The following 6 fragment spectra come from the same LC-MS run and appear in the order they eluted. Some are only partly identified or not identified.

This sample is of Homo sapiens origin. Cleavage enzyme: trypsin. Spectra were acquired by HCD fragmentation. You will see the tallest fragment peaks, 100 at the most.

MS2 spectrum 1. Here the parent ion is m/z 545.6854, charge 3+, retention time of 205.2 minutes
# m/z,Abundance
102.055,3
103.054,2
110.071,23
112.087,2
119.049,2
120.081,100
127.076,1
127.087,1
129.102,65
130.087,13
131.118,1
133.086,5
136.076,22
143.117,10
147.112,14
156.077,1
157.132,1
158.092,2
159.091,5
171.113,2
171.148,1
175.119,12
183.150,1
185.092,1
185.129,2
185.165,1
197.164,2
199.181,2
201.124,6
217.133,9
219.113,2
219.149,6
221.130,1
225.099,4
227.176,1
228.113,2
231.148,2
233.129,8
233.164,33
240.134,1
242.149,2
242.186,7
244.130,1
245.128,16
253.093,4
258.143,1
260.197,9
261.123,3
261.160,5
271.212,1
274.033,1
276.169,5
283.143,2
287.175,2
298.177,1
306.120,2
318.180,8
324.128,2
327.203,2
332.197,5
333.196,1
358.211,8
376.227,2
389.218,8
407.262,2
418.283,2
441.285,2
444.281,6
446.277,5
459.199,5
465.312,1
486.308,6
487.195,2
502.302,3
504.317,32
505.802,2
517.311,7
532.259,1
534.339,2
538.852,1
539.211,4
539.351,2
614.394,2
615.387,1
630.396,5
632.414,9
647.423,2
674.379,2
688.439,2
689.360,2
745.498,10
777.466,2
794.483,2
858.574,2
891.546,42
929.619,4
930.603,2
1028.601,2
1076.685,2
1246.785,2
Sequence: IFKGIFAIIKPFLK
Match confidence: almost certain, 99%
Other candidates: nothing close
Calculated monoisotopic mass: 1634.0324 Da; Matched intensity: 55%; Stretches of unproven order: I1-F2
Matched peaks: 120.081 immonium F, 129.102 y_1-H2O, 130.087 y_1-NH3, 147.112 y_1, 233.164 a_2, 242.186 y_2-H2O, 260.197 y_2, 261.160 b_2, 318.180 internal-GIF, 332.197 internal-IFA, 358.211 internal-PFL, 389.218 internal-GIFA, 407.262 y_3, 418.283 a_4, 446.277 b_4, 465.312 y_8++, 486.308 y_4-H2O, 504.317 y_4, 538.852 y_9++, 615.387 y_5-NH3, 632.414 y_5, 688.439 b_12++, 745.498 y_6, 777.466 b_7, 858.574 y_7, 929.619 y_8, 1076.685 y_9, 1246.785 y_11

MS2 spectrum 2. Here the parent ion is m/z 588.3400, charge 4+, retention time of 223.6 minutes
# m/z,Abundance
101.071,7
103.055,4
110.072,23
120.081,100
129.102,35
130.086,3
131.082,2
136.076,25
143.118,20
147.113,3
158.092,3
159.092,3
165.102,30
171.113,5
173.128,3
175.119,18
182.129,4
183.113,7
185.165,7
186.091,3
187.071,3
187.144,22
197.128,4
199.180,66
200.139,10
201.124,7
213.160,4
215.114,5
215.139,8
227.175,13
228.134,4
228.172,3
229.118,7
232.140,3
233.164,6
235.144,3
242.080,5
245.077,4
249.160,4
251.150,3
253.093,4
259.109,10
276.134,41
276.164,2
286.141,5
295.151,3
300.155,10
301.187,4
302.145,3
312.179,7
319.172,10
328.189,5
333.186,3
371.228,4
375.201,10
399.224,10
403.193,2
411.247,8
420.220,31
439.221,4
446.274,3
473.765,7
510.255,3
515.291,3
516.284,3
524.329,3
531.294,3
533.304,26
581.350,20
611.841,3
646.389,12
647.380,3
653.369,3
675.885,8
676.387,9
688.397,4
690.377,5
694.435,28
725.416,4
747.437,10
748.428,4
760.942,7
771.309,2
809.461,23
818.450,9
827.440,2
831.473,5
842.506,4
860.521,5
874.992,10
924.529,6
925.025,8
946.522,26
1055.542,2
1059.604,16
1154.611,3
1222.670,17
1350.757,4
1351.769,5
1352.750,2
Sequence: LIFQVLDAVKYLHDLGIVHR isolated at M+1
Match confidence: more likely than not, 80%
Other candidates: LIFQ[Deamidated]VLDAVKYLHDLGIVHR - less likely, 10%
Matched peaks, taking the likeliest candidate: 101.071 immonium Q, 110.072 immonium H, 120.081 immonium F, 136.076 immonium Y, 143.118 internal-AV-CO, 158.092 y_1-NH3, 171.113 internal-AV, 175.119 y_1, 185.165 internal-VL-CO, 187.071 internal-DA, 199.180 a_2, 200.139 internal-QV-CO, 201.124 internal-LD-CO, 213.160 internal-VL, 227.175 b_2, 228.134 internal-QV, 228.172 internal-VK, 229.118 internal-LD, 251.150 internal-LH, 253.093 internal-HD, 276.134 internal-FQ, 286.141 internal-DAV, 295.151 y_2-NH3, 300.155 internal-LDA, 312.179 y_2, 328.189 internal-VLD, 375.201 internal-FQV, 399.224 internal-VLDA, 411.247 y_3, 473.765 y_8++, 524.329 y_4, 581.350 y_5, 611.841 y_10++, 675.885 y_11++, 676.387 y_11++ isotope, 694.435 y_6, 725.416 y_12++, 760.942 y_13++, 809.461 y_7, 818.450 y_14++, 874.992 y_15++, 924.529 y_16++, 925.025 y_16++ isotope, 946.522 y_8, 1059.604 y_9, 1222.670 y_10, 1350.757 y_11, 1351.769 y_11 isotope

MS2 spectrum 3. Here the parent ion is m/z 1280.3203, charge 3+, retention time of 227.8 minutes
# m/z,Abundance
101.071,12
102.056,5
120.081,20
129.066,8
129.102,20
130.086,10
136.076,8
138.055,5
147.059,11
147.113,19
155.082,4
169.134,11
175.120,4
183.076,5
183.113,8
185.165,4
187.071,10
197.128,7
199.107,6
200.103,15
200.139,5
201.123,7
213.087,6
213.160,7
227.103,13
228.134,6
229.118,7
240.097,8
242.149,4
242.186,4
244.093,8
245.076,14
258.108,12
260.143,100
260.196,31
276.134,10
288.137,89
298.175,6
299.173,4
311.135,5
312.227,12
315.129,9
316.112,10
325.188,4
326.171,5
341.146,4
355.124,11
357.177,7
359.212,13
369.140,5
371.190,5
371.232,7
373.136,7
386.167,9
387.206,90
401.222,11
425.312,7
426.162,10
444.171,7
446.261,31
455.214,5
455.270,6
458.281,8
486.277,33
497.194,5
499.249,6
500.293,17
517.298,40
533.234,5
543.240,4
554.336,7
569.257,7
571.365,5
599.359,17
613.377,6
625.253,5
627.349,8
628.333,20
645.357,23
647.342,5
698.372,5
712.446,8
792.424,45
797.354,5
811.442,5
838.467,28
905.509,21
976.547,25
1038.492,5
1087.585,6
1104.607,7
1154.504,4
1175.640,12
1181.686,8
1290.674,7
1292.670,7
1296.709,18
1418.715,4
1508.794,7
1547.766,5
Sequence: [Carbamyl]-MLVVLLQANRDPDAGIDEAQVEQDAQALFQAGELK
Match confidence: almost certain, 99%
Other candidates: nothing close
Calculated monoisotopic mass: 3837.9207 Da; Matched intensity: 81%; Stretches of unproven order: M1-L2, Q7-R10, P12-D13, A14-V21, G32-E33
Matched peaks: 101.071 immonium Q, 102.056 immonium E, 120.081 immonium F, 129.066 internal-AG, 129.102 y_1-H2O, 130.086 y_1-NH3, 147.059 a_1, 147.113 y_1, 185.165 internal-LV-CO, 187.071 internal-DA, 200.103 internal-QA, 200.139 internal-QV-CO, 201.123 internal-ID-CO, 213.087 internal-DP, 213.160 internal-LV, 228.134 internal-QV, 229.118 internal-ID, 240.097 internal-EQ-H2O, 242.149 internal-LQ, 242.186 y_2-H2O, 244.093 internal-QD, 245.076 internal-DE, 258.108 internal-EQ, 260.143 a_2, 260.196 y_2, 276.134 internal-FQ, 288.137 b_2, 299.173 internal-AQV, 312.227 internal-LVV, 315.129 internal-QDA, 316.112 internal-DEA, 341.146 internal-PDAG, 355.124 internal-EQD-H2O, 357.177 internal-QVE, 359.212 a_3, 371.190 internal-AGEL, 371.232 y_3-H2O, 373.136 internal-EQD, 386.167 internal-DAQA, 387.206 b_3, 425.312 internal-LVVL, 444.171 internal-DEAQ, 446.261 y_4, 458.281 a_4, 486.277 b_4, 517.298 y_5, 569.257 internal-PDAGID, 571.365 a_5, 599.359 b_5, 627.349 y_6-H2O, 628.333 y_6-NH3, 645.357 y_6, 712.446 b_6, 792.424 y_7, 905.509 y_8, 976.547 y_9, 1087.585 y_10-NH3, 1104.607 y_10, 1175.640 y_11, 1181.686 b_10, 1290.674 y_12, 1296.709 b_11, 1418.715 y_13, 1508.794 b_13, 1547.766 y_14

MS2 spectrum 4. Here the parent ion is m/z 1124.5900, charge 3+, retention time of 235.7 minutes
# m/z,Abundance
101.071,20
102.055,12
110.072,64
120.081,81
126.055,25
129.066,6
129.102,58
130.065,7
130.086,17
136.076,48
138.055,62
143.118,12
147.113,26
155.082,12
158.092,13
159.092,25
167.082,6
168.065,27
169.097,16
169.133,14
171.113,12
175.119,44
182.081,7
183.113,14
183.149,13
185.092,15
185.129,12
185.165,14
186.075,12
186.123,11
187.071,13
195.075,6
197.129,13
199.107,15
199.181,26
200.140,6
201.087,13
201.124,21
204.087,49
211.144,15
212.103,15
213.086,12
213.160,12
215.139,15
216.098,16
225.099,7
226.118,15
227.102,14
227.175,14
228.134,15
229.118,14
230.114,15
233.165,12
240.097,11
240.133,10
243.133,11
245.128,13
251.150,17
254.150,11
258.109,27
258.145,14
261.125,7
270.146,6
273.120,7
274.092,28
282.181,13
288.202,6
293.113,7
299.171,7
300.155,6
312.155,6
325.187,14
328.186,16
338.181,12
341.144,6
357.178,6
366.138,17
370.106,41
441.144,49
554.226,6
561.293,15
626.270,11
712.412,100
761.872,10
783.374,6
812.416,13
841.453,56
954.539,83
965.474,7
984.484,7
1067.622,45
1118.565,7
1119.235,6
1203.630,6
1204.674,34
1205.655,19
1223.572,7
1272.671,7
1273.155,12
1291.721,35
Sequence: EGISQEALHTQMLTAVQEISHLIEPLANAAR isolated at M+1
Match confidence: highly likely, 85%
Other candidates: something unlisted - less likely, 15%
Calculated monoisotopic mass: 3369.7351 Da; Matched intensity: 32%; Stretches of unproven order: E1-G2, S4-H9, T10-I19, P25-A30
Matched peaks: 101.071 immonium Q, 102.055 a_1, 110.072 immonium H, 158.092 y_1-NH3, 175.119 y_1, 187.071 b_2, 240.133 internal-GIS-H2O, 258.145 internal-GIS, 282.181 internal-PLA, 299.171 internal-AVQ, 300.155 b_3, 338.181 internal-ISH, 357.178 internal-VQE, 712.412 y_7, 761.872 b_14-NH3++, 841.453 y_8, 954.539 y_9, 965.474 b_9, 1067.622 y_10, 1204.674 y_11, 1291.721 y_12

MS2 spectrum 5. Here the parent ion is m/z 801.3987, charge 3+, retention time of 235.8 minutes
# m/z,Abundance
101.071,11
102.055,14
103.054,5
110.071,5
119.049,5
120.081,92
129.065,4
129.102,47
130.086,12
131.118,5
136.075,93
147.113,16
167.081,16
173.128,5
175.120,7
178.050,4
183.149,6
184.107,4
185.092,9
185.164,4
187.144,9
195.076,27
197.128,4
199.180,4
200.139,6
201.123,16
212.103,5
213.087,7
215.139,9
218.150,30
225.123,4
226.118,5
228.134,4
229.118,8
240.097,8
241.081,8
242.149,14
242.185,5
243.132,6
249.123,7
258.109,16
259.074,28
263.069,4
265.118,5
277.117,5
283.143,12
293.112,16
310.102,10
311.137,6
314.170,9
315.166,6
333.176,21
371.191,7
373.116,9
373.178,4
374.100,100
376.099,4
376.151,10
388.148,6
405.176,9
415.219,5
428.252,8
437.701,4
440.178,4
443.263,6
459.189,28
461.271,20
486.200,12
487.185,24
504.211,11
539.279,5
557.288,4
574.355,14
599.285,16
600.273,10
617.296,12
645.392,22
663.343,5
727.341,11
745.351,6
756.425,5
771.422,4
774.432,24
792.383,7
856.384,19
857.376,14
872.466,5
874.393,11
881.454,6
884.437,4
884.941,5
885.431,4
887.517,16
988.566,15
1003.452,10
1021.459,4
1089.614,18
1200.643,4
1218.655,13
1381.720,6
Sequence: QM[Oxidation]DLLQEFYETTLEALKDAK
Match confidence: almost certain, 99%
Other candidates: nothing close
Calculated monoisotopic mass: 2401.1723 Da; Matched intensity: 82%; Stretches of unproven order: Q1-L4
Matched peaks: 101.071 a_1, 102.055 immonium E, 120.081 immonium F, 129.102 y_1-H2O, 130.086 y_1-NH3, 136.075 immonium Y, 147.113 y_1, 187.144 internal-TL-CO, 197.128 internal-TL-H2O, 200.139 y_2-H2O, 201.123 y_2-NH3, 212.103 b_2-CH4SO, 215.139 internal-TL, 218.150 y_2, 225.123 internal-LE-H2O, 229.118 internal-DL, 240.097 internal-QE-H2O, 242.149 internal-LQ, 242.185 internal-LK, 243.132 internal-LE, 249.123 internal-EF-CO, 258.109 internal-QE, 259.074 b_2-NH3, 263.069 internal-M[Oxidation]D, 265.118 internal-YE-CO, 277.117 internal-EF, 283.143 internal-FY-CO, 293.112 internal-YE, 311.137 internal-FY, 314.170 internal-LEA, 315.166 y_3-H2O, 333.176 y_3, 371.191 internal-LQE, 373.116 b_3-H2O, 374.100 b_3-NH3, 376.151 internal-M[Oxidation]DL, 405.176 internal-QEF, 415.219 internal-TLEA, 428.252 internal-ALKD, 440.178 internal-EFY, 443.263 y_4-H2O, 461.271 y_4, 486.200 b_4-H2O, 487.185 b_4-NH3, 504.211 b_4, 574.355 y_5, 599.285 b_5-H2O, 600.273 b_5-NH3, 617.296 b_5, 645.392 y_6, 727.341 b_6-H2O, 745.351 b_6, 756.425 y_7-H2O, 774.432 y_7, 856.384 b_7-H2O, 857.376 b_7-NH3, 874.393 b_7, 884.437 y_15-H2O++, 884.941 y_15-NH3++, 887.517 y_8, 988.566 y_9, 1003.452 b_8-H2O, 1021.459 b_8, 1089.614 y_10, 1200.643 y_11-H2O, 1218.655 y_11, 1381.720 y_12

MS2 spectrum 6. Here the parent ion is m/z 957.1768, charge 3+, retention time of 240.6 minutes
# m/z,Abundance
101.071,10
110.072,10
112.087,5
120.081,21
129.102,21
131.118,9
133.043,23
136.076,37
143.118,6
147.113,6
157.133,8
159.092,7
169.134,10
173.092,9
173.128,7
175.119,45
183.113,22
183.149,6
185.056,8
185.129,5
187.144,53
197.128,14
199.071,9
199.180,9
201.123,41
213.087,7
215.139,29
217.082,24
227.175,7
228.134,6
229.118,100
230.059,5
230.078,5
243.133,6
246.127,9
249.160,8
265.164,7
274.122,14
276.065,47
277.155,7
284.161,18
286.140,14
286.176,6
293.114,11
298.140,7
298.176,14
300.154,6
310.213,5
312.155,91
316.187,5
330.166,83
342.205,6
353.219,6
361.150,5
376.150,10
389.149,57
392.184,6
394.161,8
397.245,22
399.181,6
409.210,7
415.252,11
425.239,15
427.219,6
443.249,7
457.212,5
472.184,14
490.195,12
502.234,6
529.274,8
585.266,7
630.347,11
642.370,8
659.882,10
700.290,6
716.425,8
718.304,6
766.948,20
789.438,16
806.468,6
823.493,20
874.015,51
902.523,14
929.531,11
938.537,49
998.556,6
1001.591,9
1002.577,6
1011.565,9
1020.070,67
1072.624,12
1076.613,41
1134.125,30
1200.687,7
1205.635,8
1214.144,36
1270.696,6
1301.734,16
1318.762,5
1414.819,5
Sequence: LDTLC[Carbamidomethyl]DLYETLTITQAVIFLNTRR
Match confidence: about even, 50%
Other candidates: LDTLC[Carbamidomethyl]DLYETLTITQAVIFINTRR - about even, 50%
Matched peaks, taking the likeliest candidate: 101.071 immonium Q, 112.087 immonium R-NH3, 120.081 immonium F, 133.043 immonium C(cam), 136.076 immonium Y, 175.119 y_1, 187.144 internal-TL-CO, 197.128 internal-TL-H2O, 199.071 internal-DT-H2O, 201.123 a_2, 215.139 internal-TL, 217.082 internal-DT, 228.134 internal-LN, 229.118 b_2, 246.127 internal-LC[Carbamidomethyl]-CO, 249.160 internal-LY-CO, 274.122 internal-LC[Carbamidomethyl], 276.065 internal-C[Carbamidomethyl]D, 277.155 internal-LY, 293.114 internal-YE, 298.176 internal-TLT-H2O, 312.155 b_3-H2O, 316.187 internal-TLT, 330.166 b_3, 376.150 internal-YET-H2O, 389.149 internal-LC[Carbamidomethyl]D, 392.184 internal-DLY, 394.161 internal-YET, 415.252 a_4, 425.239 b_4-H2O, 443.249 b_4, 490.195 internal-DTLC[Carbamidomethyl], 502.234 internal-LC[Carbamidomethyl]DL, 585.266 b_5-H2O, 642.370 y_5-NH3, 659.882 y_11++, 700.290 b_6-H2O, 716.425 y_12++, 718.304 b_6, 766.948 y_13++, 789.438 y_6-NH3, 806.468 y_6, 823.493 y_14++, 874.015 y_15++, 902.523 y_7-NH3, 929.531 y_16-H2O++, 938.537 y_16++, 1001.591 y_8-NH3, 1011.565 y_17-NH3++, 1020.070 y_17++, 1072.624 y_9-NH3, 1076.613 y_18++, 1134.125 y_19++, 1200.687 y_10-NH3, 1205.635 y_20-NH3++, 1214.144 y_20++, 1301.734 y_11-NH3, 1318.762 y_11, 1414.819 y_12-NH3